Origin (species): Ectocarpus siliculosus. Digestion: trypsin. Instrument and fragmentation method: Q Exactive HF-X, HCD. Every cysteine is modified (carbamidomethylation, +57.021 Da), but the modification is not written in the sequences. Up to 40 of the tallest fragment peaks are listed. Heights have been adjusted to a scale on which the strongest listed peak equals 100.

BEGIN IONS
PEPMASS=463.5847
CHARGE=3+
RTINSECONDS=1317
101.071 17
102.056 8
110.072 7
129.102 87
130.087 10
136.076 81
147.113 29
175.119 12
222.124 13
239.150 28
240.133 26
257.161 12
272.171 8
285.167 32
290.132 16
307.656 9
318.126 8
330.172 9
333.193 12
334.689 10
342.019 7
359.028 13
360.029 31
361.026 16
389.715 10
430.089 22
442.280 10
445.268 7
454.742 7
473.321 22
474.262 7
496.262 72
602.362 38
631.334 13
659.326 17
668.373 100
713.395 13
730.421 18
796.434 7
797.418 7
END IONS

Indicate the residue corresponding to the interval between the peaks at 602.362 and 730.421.
Here the gap is 128.059, a match for glutamine (Q) with its residue mass of 128.059.

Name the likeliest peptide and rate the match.
RAGPNYQEGLRK - 0.99

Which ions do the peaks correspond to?
101.071 → imm Q
102.056 → imm E
129.102 → y_1-H2O
130.087 → y_1-NH3
136.076 → imm Y
147.113 → y_1
285.167 → b_3
473.321 → y_4
496.262 → b_5
602.362 → y_5
631.334 → a_6
659.326 → b_6
713.395 → y_6-NH3
730.421 → y_6